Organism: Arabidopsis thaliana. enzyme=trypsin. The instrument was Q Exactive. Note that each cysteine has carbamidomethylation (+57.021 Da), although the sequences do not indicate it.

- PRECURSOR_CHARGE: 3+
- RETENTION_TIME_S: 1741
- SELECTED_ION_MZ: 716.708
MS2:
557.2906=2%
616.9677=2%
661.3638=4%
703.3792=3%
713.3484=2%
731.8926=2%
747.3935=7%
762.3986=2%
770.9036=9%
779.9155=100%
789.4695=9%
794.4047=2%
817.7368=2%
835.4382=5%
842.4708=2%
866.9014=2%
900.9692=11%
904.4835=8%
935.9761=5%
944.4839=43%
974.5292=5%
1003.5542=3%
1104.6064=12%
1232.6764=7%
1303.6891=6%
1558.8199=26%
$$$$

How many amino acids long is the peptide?
The peptide is 21 residues long.

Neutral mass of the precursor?
A neutral mass of 2147.102 Da follows from (m/z − 1.00728) × 3.

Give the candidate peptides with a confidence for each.
FLSGGQPGTAQTVDKNTSLAR
Certainty: 0.99
Lower-ranked matches: none

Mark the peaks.
y6 661.3638, y7 789.4695, y8 904.4835, y9 1003.5542, y10 1104.6064, y11 1232.6764, y12 1303.6891, y15 1558.8199, y15 2+ 779.9155, y18 2+ 900.9692, y19 2+ 944.4839, y15-H2O 2+ 770.9036, y16-NH3 2+ 835.4382, y19-NH3 2+ 935.9761

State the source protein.
Peroxisomal membrane protein 11E (PEX11E, Q84JW1), residues 37 to 57.

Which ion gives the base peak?
You are looking at y15 2+ at m/z 779.9155, which corresponds to the last 15 residues (PGTAQTVDKNTSLAR), charge 2+.

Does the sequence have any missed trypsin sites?
The number of missed sites is 1: after K15.

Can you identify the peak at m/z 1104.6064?
The ion observed at m/z 1104.6064 is y10. It represents the last 10 residues (TVDKNTSLAR), charge 1+.